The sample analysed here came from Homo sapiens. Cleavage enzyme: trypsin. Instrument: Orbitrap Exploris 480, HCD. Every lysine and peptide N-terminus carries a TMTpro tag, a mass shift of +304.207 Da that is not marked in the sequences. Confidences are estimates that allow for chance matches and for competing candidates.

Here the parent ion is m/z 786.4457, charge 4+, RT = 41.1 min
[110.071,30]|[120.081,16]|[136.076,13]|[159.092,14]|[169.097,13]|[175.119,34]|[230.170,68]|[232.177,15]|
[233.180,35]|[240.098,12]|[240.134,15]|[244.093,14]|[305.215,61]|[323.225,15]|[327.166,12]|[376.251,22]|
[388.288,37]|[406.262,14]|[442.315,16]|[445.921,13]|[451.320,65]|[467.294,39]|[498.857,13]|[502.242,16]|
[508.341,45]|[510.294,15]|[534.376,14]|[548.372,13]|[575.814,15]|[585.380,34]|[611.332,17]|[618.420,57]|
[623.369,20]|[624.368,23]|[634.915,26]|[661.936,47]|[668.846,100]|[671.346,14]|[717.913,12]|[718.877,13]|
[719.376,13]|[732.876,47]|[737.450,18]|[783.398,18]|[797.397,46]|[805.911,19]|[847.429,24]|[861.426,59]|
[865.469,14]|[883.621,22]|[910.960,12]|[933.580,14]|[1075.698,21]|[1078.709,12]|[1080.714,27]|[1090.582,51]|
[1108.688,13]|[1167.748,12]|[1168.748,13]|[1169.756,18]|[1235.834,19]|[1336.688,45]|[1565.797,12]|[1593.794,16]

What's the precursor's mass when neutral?
The neutral mass is 3141.754 Da, from (m/z − 1.00728) × 4.

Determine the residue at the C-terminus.
K, lysine.

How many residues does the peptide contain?
Length: 20 residues.

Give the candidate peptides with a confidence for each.
TRELQSMADQEQVSPAAIKK
Probability: 0.99
Other possibilities: nothing close

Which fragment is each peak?
668.846 [b9^2+]; 451.320 [y1]; 305.215 [intact tag]; 861.426 [b12^2+]; 618.420 [y6^2+]; 661.936 [y7^2+]; 732.876 [b10^2+]; 797.397 [b11^2+]; 1336.688 [b9]; 883.621 [y2]; 1235.834 [y6]; 611.332 [b8^2+]; 1593.794 [b11]; 442.315 [y2^2+]; 575.814 [b7^2+]; 240.134 [int. PAA]; 510.294 [b6^2+]; 406.262 [b1]; 534.376 [y4^2+]; 498.857 [y3^2+]; 910.960 [b13^2+]; 327.166 [int. SPAA]; 1565.797 [a11]

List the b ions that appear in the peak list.
b1, b6, b7, b8, b9, b10, b11, b12 and b13.

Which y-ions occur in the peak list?
y1, y2, y3, y4, y6 and y7.

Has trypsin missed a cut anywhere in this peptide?
2 left uncut: after R2 and K19.

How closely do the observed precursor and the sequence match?
Error in ppm: -3.2 (calculated m/z 786.4482).